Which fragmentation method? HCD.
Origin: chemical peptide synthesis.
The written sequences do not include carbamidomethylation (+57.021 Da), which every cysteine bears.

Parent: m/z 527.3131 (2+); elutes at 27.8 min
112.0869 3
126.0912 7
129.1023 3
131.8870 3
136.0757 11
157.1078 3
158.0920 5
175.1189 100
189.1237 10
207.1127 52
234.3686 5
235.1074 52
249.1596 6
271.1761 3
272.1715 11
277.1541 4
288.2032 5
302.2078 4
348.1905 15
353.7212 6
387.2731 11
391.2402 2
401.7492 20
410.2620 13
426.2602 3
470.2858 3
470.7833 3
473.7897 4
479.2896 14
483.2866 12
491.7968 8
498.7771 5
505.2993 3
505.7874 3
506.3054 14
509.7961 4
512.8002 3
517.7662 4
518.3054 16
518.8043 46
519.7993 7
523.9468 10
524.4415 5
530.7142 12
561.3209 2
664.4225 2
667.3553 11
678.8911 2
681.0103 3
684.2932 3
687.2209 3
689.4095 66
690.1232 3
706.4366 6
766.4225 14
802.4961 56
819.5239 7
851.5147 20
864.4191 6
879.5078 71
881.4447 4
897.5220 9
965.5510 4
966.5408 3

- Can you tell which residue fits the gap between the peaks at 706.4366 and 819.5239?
  Measured gap 113.0873 versus residue mass 113.0841: a match to leucine or isoleucine (L/I).

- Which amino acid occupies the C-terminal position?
  Arginine (R).

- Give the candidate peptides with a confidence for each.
  AYIYRVIR
Estimated probability: 99%

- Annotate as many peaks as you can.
  112.0869 R-17 immonium, 136.0757 Y immonium, 157.1078 y1-18, 158.0920 y1-17, 175.1189 y1, 207.1127 a2, 235.1074 b2, 249.1596 int(YI-28), 271.1761 y2-17, 277.1541 int(YI), 288.2032 y2, 348.1905 b3, 353.7212 y5(2+), 387.2731 y3, 401.7492 y6-17(2+), 410.2620 y6(2+), 483.2866 y7-17(2+), 491.7968 y7(2+), 518.3054 p-18(2+), 518.8043 p-17(2+), 667.3553 b5, 689.4095 y5-17, 706.4366 y5, 766.4225 b6, 802.4961 y6-17, 819.5239 y6, 851.5147 a7, 879.5078 b7, 965.5510 y7-17

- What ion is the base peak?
  The signal at m/z 175.1189 corresponds to y1, namely the last residue (R), charge 1+.